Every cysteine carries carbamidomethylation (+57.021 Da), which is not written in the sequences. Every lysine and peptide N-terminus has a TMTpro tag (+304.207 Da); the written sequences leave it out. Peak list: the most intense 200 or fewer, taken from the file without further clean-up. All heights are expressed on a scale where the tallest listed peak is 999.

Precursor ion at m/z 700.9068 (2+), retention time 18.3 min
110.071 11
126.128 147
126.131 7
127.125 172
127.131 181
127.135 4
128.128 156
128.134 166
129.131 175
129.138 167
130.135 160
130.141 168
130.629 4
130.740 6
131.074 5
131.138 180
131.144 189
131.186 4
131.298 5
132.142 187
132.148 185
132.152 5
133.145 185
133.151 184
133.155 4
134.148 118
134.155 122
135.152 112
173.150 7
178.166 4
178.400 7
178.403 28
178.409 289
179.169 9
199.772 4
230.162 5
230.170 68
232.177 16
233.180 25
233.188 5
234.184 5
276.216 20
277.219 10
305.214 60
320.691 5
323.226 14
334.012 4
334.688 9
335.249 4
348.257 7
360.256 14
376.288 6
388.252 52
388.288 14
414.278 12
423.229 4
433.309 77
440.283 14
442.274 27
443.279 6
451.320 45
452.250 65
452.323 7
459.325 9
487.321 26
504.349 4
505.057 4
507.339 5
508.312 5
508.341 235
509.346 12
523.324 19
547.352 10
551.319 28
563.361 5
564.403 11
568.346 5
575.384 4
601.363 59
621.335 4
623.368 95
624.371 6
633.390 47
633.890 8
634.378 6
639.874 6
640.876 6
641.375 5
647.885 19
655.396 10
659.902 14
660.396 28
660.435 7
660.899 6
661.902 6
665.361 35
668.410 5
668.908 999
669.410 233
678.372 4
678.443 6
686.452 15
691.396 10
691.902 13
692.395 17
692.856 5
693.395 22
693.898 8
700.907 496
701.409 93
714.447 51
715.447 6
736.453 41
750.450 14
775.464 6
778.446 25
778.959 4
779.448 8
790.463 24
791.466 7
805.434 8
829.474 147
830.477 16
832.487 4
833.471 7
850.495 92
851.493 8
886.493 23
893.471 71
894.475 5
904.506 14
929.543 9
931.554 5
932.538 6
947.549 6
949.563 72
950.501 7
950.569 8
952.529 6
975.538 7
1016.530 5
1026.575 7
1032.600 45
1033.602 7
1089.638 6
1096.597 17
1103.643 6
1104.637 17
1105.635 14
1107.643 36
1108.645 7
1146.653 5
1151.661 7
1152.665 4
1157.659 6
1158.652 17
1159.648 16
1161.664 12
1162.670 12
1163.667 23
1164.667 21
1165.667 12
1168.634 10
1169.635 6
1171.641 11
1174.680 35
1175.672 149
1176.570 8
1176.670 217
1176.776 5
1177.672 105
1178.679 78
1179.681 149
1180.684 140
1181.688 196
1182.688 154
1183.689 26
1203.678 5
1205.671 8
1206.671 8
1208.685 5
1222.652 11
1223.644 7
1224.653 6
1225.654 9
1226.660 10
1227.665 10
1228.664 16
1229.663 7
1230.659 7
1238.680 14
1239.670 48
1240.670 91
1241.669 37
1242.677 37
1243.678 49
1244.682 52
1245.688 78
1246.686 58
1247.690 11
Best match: M[Oxidation]VNIDGK
Match confidence: high, 99%
Modifications: oxidation on M1
Precursor error: +0.0 ppm
Explained intensity: 65%
Bonds covered: 6 of 6
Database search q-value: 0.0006
Protein: Ras-related protein Rab-2B (RAB2B, Q8WUD1)
Location: 47-53
Organism: Homo sapiens
Measured neutral mass: 1399.799 Da
Peak labels: 451.320 [y1]; 508.341 [y2]; 623.368 [y3]; 736.453 [y4]; 850.495 [y5]; 949.563 [y6]; 452.250 [b1]; 551.319 [b2]; 665.361 [b3]; 778.446 [b4]; 893.471 [b5]; 950.501 [b6]; 433.309 [y1-H2O]; 832.487 [y5-H2O]; 833.471 [y5-NH3]; 931.554 [y6-H2O]; 932.538 [y6-NH3]; 487.321 [b2-CH4SO]; 601.363 [b3-CH4SO]; 714.447 [b4-CH4SO]; 829.474 [b5-CH4SO]; 886.493 [b6-CH4SO]; 523.324 [a2]; 750.450 [a4]; 668.908 [precursor-CH4SO++]; 691.902 [precursor-H2O++]; 692.395 [precursor-NH3++]; 700.907 [precursor++]; 305.214 [whole tag]; 126.128 [reporter ion]; 126.131 [reporter ion]; 127.125 [reporter ion]; 127.131 [reporter ion]; 127.135 [reporter ion]; 128.128 [reporter ion]; 128.134 [reporter ion]; 129.131 [reporter ion]; 129.138 [reporter ion]; 130.135 [reporter ion]; 130.141 [reporter ion]; 131.138 [reporter ion]; 131.144 [reporter ion]; 132.142 [reporter ion]; 132.148 [reporter ion]; 132.152 [reporter ion]; 133.145 [reporter ion]; 133.151 [reporter ion]; 133.155 [reporter ion]; 134.148 [reporter ion]; 134.155 [reporter ion]; 135.152 [reporter ion]; 452.323 [y1 isotope]; 509.346 [y2 isotope]; 624.371 [y3 isotope]; 669.410 [precursor-CH4SO++ isotope]; 701.409 [precursor++ isotope]; 715.447 [b4-CH4SO isotope]; 779.448 [b4 isotope]; 830.477 [b5-CH4SO isotope]; 851.493 [y5 isotope]; 894.475 [b5 isotope]; 950.569 [y6 isotope]

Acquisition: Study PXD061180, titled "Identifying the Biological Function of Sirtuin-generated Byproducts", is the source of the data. Species of origin: Homo sapiens. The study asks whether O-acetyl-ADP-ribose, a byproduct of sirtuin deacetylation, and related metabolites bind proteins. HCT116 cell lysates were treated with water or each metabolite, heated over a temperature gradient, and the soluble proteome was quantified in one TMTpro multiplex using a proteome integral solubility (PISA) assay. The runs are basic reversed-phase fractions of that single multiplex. The sample: strain: HCT116; material: cell lysate; extract: soluble fraction after 48-58 °C heat gradient; multiplexed treatments: water control, O-acetyl-ADP-ribose, ADP-ribose, nicotinamide, NAD, AMP (1 mM each). Peptides were generated by digestion with trypsin. The spectra come from Orbitrap Fusion Lumos, and fragmentation was by HCD.